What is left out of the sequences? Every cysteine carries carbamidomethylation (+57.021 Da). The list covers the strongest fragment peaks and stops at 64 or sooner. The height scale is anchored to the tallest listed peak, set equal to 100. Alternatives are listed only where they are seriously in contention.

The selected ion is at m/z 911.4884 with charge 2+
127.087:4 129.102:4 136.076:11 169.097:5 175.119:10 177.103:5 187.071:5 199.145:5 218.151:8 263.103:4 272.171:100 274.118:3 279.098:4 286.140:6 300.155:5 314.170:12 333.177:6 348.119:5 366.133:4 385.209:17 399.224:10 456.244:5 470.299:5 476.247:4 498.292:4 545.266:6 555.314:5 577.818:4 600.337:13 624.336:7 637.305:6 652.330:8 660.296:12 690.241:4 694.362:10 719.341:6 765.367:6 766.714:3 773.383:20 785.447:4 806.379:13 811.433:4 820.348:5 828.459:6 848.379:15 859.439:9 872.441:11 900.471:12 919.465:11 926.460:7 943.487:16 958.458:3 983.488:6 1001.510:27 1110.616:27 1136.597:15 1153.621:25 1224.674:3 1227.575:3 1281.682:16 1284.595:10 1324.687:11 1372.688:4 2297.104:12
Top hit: VVDALGNPIDGK(+43.01)GPIDAK, very likely, 90%
Mods: carbamylation on K12
Molecular formula: C79H132N22O27
Calculated monoisotopic mass: 1820.9632 Da
Precursor mass error: -0.5 ppm
Bonds covered: 11 of 17
From protein: ATP synthase subunit alpha (atpA, Q9HT18)
Taxon: Pseudomonas aeruginosa
Measured neutral mass: 1820.962 Da
Fragment assignments: y1-18 129.10 | b2 199.15 | y2 218.15 | internal VDA 286.14 | internal DAL 300.16 | b3 314.17 | y3 333.18 | b4 385.21 | internal VDAL 399.22 | a5 470.30 | b5 498.29 | b6 555.31 | y6 600.34 | b7-17 652.33 | y8-17 811.43 | y8 828.46 | y9-17 926.46 | y9 943.49 | y11-17 1136.60 | y11 1153.62 | y13 1324.69

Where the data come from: Species of origin: Pseudomonas aeruginosa BWHPSA046. Sample conditions: strain: PAO1; material: total cell lysate; extract: streptavidin enrichment of desthiobiotin-clicked proteins. Protease: trypsin. MS used: Q Exactive Plus. Peaks come from MaxQuant's processed lists, in which most multiply charged fragments are given as 1+.